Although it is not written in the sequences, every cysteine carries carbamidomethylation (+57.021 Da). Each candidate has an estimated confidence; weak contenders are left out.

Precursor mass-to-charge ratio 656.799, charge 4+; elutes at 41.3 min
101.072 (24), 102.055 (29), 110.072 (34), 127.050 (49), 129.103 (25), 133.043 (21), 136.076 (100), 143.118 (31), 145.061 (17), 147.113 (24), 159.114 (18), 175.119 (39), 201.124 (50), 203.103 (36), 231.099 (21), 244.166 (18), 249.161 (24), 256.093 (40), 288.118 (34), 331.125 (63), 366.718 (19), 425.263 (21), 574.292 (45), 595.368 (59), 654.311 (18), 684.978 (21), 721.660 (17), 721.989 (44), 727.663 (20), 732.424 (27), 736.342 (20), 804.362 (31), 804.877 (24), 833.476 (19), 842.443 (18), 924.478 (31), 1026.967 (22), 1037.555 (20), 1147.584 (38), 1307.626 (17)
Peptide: (+43.01)-TEGLQDTQTHYCPGCTHGIIHR
Estimated confidence: 0.85
Close rivals: other (confidence 0.15)
Calculated monoisotopic mass: 2623.1656 Da; Intensity explained: 59%; Cleavages seen: 12 of 21; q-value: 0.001; Organism: Clostridioides difficile
Annotation: 101.072 immonium Q, 102.055 immonium E, 110.072 immonium H, 133.043 immonium C(cam), 136.076 immonium Y, 145.061 b1, 175.119 y1, 256.093 b2-18, 331.125 b3, 366.718 y6^2+, 425.263 y3, 574.292 y10^2+, 595.368 y5, 654.311 y11^2+, 684.978 y17^3+, 727.663 y18^3+, 732.424 y6, 804.362 y13^2+, 833.476 y7, 1026.967 y17^2+, 1147.584 y10, 1307.626 y11

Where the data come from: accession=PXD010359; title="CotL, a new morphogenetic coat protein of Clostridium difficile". In terms of species, the sample is from Clostridioides difficile 630. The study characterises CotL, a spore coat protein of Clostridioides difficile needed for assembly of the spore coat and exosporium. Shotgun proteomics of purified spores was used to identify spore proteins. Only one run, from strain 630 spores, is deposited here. Sample details: strain: 630; material: spores; extract: total spore proteins, urea 8 M. The peptides result from digestion with trypsin. Note that the data were acquired on Q Exactive HF with HCD fragmentation.